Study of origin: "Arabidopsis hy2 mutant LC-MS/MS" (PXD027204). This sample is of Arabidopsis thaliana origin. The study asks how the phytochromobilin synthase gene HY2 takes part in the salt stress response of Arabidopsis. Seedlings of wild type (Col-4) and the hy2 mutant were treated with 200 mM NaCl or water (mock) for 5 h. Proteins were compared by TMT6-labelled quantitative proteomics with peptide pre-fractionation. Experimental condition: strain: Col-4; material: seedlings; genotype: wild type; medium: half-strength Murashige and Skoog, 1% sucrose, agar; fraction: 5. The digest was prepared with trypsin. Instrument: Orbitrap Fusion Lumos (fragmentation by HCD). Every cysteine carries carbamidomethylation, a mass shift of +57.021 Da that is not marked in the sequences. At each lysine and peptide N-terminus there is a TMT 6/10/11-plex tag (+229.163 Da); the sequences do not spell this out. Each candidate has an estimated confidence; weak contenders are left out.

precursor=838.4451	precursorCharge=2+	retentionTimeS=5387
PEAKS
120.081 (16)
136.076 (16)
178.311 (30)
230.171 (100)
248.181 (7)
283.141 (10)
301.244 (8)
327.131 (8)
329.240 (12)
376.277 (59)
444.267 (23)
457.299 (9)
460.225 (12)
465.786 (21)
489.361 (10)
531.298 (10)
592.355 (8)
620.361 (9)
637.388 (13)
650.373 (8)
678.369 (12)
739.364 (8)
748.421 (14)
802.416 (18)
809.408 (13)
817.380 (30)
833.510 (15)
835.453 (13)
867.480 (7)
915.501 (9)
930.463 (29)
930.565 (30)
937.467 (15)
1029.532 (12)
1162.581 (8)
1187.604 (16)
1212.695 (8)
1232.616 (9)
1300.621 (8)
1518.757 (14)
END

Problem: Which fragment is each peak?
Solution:
  376.28 y1
  592.36 y3
  867.48 y5
  1232.62 y8
  329.24 b1
  444.27 b2
  531.30 b3
  678.37 b4
  809.41 b5
  937.47 b6
  1300.62 b9
  301.24 a1
  650.37 a4
  120.08 imm F
  230.17 whole tag

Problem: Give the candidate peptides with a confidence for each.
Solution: VDSFMQFTDK, confident

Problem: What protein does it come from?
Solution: Trihelix transcription factor GT-1 (GT-1, Q9FX53), residues 196 to 205; it is shared, with other genes numbering 5.

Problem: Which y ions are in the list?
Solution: y1, y3, y5 and y8.